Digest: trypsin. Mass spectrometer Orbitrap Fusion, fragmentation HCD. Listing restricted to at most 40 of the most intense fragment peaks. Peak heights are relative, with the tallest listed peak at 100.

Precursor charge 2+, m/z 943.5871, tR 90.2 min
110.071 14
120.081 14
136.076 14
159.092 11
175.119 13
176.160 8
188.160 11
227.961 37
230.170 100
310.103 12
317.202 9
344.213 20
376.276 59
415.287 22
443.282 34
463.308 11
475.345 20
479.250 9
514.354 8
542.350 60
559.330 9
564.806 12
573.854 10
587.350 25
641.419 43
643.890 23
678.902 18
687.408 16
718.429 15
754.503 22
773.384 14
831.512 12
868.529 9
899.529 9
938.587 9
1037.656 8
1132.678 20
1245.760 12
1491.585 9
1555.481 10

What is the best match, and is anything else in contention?
(+229.16)-NVVVLTTVLNEVK(+229.16) - 99%

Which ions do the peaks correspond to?
230.170 = cleaved tag; 344.213 = b1; 376.276 = y1; 415.287 = a2; 443.282 = b2; 475.345 = y2; 514.354 = a3; 542.350 = b3; 641.419 = b4; 718.429 = y4; 754.503 = b5; 831.512 = y5; 938.587 = b7-H2O; 1037.656 = b8-H2O; 1132.678 = y8; 1245.760 = y9

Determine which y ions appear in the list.
y1, y2, y4, y5, y8 and y9.

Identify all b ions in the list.
b1, b2, b3, b4 and b5.